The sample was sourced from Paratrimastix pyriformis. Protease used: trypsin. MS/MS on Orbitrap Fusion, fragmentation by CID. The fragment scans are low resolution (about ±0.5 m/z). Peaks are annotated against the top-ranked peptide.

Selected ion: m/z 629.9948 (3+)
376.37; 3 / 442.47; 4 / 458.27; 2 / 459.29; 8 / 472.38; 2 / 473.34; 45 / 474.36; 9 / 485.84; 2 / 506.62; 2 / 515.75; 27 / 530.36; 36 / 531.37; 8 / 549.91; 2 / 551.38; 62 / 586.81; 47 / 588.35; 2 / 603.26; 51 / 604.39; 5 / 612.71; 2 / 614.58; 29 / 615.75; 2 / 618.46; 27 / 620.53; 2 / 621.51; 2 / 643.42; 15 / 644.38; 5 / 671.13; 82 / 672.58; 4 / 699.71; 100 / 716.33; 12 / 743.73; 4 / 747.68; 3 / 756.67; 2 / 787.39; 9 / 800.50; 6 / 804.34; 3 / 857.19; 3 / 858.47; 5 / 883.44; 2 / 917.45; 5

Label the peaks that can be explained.
| m/z | ion |
|---|---|
| 603.26 | y5 |
| 716.33 | y6 |
| 787.39 | y7 |
| 858.47 | y8 |
| 804.34 | b5 |
| 917.45 | b6 |
| 459.29 | b6^2 |
| 515.75 | b7^2 |
| 551.38 | b8^2 |
| 586.81 | b9^2 |

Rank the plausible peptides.
[TMT6plex]-NMEEALLAALPEDSR
Reliability: 99%